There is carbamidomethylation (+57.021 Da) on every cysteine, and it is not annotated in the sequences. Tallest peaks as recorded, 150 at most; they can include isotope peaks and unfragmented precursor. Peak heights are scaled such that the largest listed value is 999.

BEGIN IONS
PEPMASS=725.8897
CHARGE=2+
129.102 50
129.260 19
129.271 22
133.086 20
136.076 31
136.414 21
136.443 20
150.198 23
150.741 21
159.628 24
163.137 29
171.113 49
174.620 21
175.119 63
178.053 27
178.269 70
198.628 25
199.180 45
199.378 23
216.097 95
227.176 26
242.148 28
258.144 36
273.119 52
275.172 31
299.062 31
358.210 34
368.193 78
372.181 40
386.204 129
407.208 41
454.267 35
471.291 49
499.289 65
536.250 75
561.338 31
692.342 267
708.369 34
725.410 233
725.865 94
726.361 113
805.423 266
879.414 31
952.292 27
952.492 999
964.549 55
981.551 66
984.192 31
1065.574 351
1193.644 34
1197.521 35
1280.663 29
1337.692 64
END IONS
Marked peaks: y1 +R = 175.119; y3 +MT = 407.208; y4 +E = 536.250; y5 +K(+27.99) = 692.342; y6 +I = 805.423; y7 +F = 952.492; y8 +I = 1065.574; y9 +Q = 1193.644; y10 +S = 1280.663; y11 +G = 1337.692; b2 +LG = 171.113; b3 +S = 258.144; b4 +Q = 386.204; b5 +I = 499.289; b4-H2O = 368.193; a4 = 358.210; a5 = 471.291; SQ internal = 216.097; QI internal = 242.148; GSQ internal = 273.119
First choice: LGSQIFIK(+27.99)EMTR [fairly confident]
Protein match: Tight junction protein 2 (Tjp2, Q9Z0U1)
Position in protein: 303-314
Protein's organism: Mus musculus
Measured neutral mass: 1449.765 Da

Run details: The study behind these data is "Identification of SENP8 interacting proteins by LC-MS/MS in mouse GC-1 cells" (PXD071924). Organism: Mus musculus. Experimental condition: strain: GC-1 spermatogonial cell line; material: cell lysate; extract: anti-Flag immunoprecipitation, in-gel digest. Protein digestion was performed with trypsin. Measured on Orbitrap Fusion Lumos. These are deconvoluted peaks, so an ion of higher charge, the precursor included, can appear at its 1+ m/z.